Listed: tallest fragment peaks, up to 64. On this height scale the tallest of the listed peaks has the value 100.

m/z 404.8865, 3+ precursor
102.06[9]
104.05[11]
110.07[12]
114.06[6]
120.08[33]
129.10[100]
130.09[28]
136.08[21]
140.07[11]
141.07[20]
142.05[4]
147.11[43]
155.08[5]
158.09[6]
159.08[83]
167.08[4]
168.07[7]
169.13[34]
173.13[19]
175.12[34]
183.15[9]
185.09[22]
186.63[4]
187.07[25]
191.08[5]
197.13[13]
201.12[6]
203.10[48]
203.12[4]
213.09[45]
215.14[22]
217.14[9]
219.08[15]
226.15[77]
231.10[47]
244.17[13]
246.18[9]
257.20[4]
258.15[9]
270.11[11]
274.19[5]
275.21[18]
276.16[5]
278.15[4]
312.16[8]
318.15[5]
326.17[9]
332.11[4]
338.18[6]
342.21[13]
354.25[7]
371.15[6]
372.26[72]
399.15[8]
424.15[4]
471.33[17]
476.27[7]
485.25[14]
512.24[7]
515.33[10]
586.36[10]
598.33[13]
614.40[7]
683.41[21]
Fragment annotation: 102.06 [immonium E], 129.10 [y1-H2O], 130.09 [y1-NH3], 147.11 [y1], 159.08 [a2], 186.63 [y3++], 187.07 [b2], 257.20 [y2-H2O], 270.11 [b3-H2O], 275.21 [y2], 312.16 [int PDV], 326.17 [int LPD], 342.21 [y6++], 354.25 [y3-H2O], 372.26 [y3], 399.15 [b4-H2O], 471.33 [y4], 512.24 [b5-H2O], 586.36 [y5], 683.41 [y6]
Proposed peptides: {"DATELPDVPKK": 0.99}
PTMs: none | Chemical formula: C53H89N13O19 | Calculated monoisotopic mass: 1211.6398 Da | Share of listed intensity explained: 43% | Bonds covered: 7 of 10 | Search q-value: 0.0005 | Observed mass: 1211.638 Da

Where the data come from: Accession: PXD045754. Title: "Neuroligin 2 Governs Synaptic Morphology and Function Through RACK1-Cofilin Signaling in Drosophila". Organism: Drosophila melanogaster. Sample details: extract: affinity pull-down. Protease: trypsin. Note that the data were acquired on Q Exactive with HCD fragmentation.